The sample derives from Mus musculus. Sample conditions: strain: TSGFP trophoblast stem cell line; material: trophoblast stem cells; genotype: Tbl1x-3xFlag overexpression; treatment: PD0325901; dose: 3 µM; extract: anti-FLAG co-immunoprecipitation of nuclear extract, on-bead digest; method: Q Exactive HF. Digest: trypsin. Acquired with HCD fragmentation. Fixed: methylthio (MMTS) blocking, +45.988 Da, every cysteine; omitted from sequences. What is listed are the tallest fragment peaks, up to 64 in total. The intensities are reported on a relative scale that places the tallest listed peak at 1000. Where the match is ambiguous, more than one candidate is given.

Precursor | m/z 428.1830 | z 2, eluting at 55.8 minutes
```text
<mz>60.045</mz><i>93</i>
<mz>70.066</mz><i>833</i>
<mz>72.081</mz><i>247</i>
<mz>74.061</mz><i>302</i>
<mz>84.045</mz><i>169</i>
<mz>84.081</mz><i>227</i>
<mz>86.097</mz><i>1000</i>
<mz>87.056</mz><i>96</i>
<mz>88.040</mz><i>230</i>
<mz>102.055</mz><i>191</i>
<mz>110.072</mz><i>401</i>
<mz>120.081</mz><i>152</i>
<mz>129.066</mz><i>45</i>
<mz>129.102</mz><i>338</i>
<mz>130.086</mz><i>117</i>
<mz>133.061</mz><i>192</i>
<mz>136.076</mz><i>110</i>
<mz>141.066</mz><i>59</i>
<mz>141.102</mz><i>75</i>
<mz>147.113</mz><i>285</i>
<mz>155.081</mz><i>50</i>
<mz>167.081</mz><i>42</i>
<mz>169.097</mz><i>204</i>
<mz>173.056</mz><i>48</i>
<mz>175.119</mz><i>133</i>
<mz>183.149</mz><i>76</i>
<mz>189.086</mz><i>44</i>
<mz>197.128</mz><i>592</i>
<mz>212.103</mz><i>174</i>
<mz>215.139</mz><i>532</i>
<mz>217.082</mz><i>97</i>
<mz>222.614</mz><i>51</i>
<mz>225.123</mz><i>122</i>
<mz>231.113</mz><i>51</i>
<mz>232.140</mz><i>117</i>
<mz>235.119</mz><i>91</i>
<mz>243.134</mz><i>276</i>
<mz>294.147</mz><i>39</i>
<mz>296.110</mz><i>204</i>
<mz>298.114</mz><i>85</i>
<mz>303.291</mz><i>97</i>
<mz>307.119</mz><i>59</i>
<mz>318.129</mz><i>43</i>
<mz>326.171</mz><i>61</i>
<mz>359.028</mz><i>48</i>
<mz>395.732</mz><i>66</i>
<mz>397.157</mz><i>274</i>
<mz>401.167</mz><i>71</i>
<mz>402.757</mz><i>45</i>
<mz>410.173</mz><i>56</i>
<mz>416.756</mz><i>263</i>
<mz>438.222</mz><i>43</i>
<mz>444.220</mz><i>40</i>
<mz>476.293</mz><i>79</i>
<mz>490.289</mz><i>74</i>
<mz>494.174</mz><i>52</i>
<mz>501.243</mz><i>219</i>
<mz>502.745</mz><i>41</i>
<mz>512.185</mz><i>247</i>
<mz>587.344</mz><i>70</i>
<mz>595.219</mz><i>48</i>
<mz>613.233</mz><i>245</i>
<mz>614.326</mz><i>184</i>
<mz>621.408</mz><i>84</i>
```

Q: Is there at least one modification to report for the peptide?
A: None to report.

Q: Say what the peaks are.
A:
86.097	imm(L/I)
215.139	a2
129.102	y1-H2O
74.061	imm(T)
147.113	y1
243.134	b2
397.157	y3
512.185	y4
613.233	y5
88.040	imm(D)
84.081	imm(K-NH3)
296.110	y2
102.055	a1
84.045	imm(E-H2O)
225.123	b2-H2O
130.086	y1-NH3
298.114	y5-H2O 2+
326.171	b3-H2O
307.119	y5 2+
494.174	y4-H2O
595.219	y5-H2O
318.129	TDT internal

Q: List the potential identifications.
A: ELTDTCK
Probability: 98%